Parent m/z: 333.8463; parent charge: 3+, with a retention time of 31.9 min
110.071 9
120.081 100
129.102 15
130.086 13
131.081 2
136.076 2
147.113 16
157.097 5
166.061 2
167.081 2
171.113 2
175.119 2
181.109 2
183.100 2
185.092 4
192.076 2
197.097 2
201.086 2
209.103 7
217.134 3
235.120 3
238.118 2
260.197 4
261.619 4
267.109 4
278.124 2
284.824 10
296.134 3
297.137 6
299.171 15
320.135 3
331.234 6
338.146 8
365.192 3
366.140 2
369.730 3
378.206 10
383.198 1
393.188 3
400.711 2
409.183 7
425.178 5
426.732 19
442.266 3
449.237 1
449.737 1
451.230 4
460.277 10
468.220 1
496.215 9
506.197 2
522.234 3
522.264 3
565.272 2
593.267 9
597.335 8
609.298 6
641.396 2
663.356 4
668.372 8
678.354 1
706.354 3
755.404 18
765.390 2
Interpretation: FPSAHEALK (very high, 99%)
Molecular formula: C46H70N12O13; Calculated monoisotopic mass: 998.5185 Da; Share of listed intensity explained: 81%; Bond coverage: 8 of 8; From protein: Proline and serine-rich protein 2 (PROSER2, Q86WR7); Precursor neutral mass: 998.517 Da; Order not shown by the fragments: none
Assigned peaks: y1 +K = 147.113 | y2 +L = 260.197 | y3 +A = 331.234 | y4 +E = 460.277 | y5 +H = 597.335 | y5 2+ = 299.171 | y6 +A = 668.372 | y7 +S = 755.404 | y7 2+ = 378.206 | y8 2+ +P = 426.732 | y8 3+ = 284.824 | y1-H2O = 129.102 | y1-NH3 = 130.086 | y4-H2O = 442.266 | a2 = 217.134 | int(PS-CO) = 157.097 | int(PS-H2O) = 167.081 | int(AH-CO) = 181.109 | int(PS) = 185.092 | int(EA) = 201.086 | int(AH) = 209.103 | int(HE) = 267.109 | int(SAH-H2O) = 278.124 | int(SAH) = 296.134 | int(AHE-H2O) = 320.135 | int(AHE) = 338.146 | int(PSAH) = 393.188 | int(AHEA) = 409.183 | int(SAHE) = 425.178 | int(HEAL) = 451.230 | int(PSAHE) = 522.234 | int(PSAHEA) = 593.267 | immonium H = 110.071 | immonium F = 120.081

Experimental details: Organism of origin: Homo sapiens. Ions fragmented via HCD.